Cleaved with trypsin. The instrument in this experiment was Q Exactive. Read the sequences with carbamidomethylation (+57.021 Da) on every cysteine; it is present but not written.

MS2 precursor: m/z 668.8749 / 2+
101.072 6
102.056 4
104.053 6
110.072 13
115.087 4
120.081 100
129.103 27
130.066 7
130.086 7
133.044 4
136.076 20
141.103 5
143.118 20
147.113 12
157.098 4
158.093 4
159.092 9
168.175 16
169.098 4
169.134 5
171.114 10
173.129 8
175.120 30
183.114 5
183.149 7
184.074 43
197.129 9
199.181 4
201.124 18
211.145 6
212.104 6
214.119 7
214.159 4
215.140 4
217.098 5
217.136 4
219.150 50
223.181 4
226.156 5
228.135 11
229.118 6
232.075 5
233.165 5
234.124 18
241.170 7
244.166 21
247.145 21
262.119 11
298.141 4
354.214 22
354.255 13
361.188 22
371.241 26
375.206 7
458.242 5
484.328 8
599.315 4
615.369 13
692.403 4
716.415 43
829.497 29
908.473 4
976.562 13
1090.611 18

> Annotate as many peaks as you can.
175.12 is y1 +R | 371.24 is y3 +PV | 484.33 is y4 +I | 615.37 is y5 +M | 716.42 is y6 +T | 829.50 is y7 +L | 976.56 is y8 +F | 1090.61 is y9 +N | 247.15 is b2 +FV | 361.19 is b3 +N | 158.09 is y1-NH3 | 354.21 is y3-NH3 | 219.15 is a2 | 169.13 is int(PV-CO) | 183.15 is int(IP-CO) | 197.13 is int(PV) | 211.15 is int(IP) | 214.12 is int(VN) | 215.14 is int(LT) | 234.12 is int(NF-CO) | 262.12 is int(NF) | 375.21 is int(NFL) | 104.05 is M immonium | 120.08 is F immonium

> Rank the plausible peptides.
FVNFLTMIPVR
Posterior probability: 99%

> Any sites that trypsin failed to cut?
No, none.

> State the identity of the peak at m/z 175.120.
The ion y1 gives the peak at m/z 175.120; it corresponds to the last residue (R), charge 1+.

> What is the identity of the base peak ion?
m/z 120.081 represents F immonium, namely the immonium ion of phenylalanine.